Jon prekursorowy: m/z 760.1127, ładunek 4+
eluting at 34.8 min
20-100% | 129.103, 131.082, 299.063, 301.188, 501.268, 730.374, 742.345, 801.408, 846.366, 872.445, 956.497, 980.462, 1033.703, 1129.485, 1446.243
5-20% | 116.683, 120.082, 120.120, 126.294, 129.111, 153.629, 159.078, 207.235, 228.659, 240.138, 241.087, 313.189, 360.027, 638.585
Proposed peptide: SADSDRDVFNEKPSKEEVMAATQAEGPK picked at isotope +1
Confidence: fairly confident
Mods: none
Calculated mass: 3035.4142 Da
Intensity explained: 64%
Backbone bonds with an ion: 7 of 27
Source protein: Peptidylprolyl isomerase domain and WD repeat-containing protein 1 (PPWD1, Q96BP3)
Protein positions: 461-488
Residues whose order the peaks leave open: S1-A2, D3-V8, F9-M19, T22-Q23, A24-E25, G26-K28
Marked peaks: immonium F at 120.082; y1-H2O at 129.103; a2 at 131.082; b2 at 159.078; y3 at 301.188; int. KPS at 313.189; y5 at 501.268; y7 at 730.374; y8 at 801.408; b8 at 846.366; y9 at 872.445

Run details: Biological source: Homo sapiens. The protein sample was treated with trypsin for digestion. The method of fragmentation was HCD.